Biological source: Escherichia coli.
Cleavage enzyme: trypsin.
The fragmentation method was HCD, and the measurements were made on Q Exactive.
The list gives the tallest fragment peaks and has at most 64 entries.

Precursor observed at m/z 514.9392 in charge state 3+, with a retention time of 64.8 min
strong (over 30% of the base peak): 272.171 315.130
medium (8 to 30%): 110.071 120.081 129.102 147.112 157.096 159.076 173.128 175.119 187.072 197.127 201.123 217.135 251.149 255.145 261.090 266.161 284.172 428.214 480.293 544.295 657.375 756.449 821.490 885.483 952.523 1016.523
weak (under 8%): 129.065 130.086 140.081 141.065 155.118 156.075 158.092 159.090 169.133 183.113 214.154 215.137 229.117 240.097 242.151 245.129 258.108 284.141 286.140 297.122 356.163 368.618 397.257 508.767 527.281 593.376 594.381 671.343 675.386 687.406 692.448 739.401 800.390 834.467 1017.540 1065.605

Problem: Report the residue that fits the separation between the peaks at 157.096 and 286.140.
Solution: Observed difference: 129.044. Matching residue: glutamate (E). Residue mass: 129.043.

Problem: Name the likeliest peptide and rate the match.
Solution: VGEQLMEVLM[Oxidation]LHK (prob. 99%)

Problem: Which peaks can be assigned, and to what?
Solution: 315.130: int. GEQ, 110.071: immonium H, 657.375: y5, 284.172: y2, 129.102: a2, 1016.523: y8, 821.490: y7-CH4SO, 266.161: y2-H2O, 428.214: int. GEQL, 756.449: y6, 147.112: y1, 544.295: y4, 157.096: b2, 885.483: y7, 480.293: y4-CH4SO, 952.523: y8-CH4SO, 397.257: y3, 692.448: y6-CH4SO, 1065.605: y9-CH4SO, 593.376: y5-CH4SO, 286.140: b3, 508.767: y8 2+, 527.281: b5, 130.086: y1-NH3, 297.122: int. GEQ-H2O

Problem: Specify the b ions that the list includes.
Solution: b2, b3 and b5.

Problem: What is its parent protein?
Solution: Oligopeptide transport ATP-binding protein OppD (oppD, P76027), residues 123 to 135.

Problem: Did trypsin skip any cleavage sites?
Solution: The peptide contains none.

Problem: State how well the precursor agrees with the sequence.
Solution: Referenced to the computed m/z of 514.9388, the error is +0.8 ppm.